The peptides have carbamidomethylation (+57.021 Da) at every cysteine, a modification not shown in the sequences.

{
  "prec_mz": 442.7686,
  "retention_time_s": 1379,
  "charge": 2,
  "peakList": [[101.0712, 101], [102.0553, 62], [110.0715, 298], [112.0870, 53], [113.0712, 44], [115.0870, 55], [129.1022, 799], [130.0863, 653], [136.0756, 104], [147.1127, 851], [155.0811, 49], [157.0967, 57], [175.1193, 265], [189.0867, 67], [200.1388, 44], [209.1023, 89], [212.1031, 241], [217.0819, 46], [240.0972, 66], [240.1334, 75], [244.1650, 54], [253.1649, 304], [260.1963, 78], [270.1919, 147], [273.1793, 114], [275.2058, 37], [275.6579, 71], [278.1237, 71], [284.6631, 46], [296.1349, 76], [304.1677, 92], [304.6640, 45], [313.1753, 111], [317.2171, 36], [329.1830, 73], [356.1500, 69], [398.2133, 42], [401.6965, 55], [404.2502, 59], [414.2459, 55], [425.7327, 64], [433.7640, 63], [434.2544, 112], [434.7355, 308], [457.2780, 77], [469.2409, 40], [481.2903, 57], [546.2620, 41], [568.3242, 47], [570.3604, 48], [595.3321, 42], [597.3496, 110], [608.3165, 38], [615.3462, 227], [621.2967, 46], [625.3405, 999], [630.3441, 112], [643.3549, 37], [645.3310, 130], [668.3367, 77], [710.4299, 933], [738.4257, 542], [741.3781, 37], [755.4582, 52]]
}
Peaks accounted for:
112.0870 → immonium R-NH3
129.1022 → y1-H2O+
130.0863 → y1-NH3+
147.1127 → y1+
212.1031 → PN internal
253.1649 → b2-NH3+
260.1963 → y2+
270.1919 → b2+
275.6579 → b5-H2O++
284.6631 → b5++
304.1677 → b6-H2O++
304.6640 → b6-NH3++
313.1753 → b6++
317.2171 → y3+
404.2502 → y4+
433.7640 → precursor-H2O++
434.2544 → precursor-NH3++
469.2409 → PNSGI internal
481.2903 → b4+
568.3242 → b5+
597.3496 → a6+
608.3165 → b6-NH3+
615.3462 → y6+
625.3405 → b6+
710.4299 → a7+
738.4257 → b7+
Assignment: LRPNSGIK (confidence 0.99)
PTMs: none; Elemental formula: C38H69N13O11; Calculated monoisotopic mass: 883.5240 Da; Precursor error: -1.5 ppm; Intensity explained: 68%; Species: Mus musculus; Precursor neutral mass: 883.523 Da; Residues whose order the peaks leave open: L1-R2, P3-N4

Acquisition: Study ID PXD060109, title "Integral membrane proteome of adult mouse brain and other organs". Sample: Mus musculus. Sample details: genotype: wild type; material: spleen; extract: integral membrane fraction (carbonate-extracted); time: adult. The digesting enzyme was trypsin.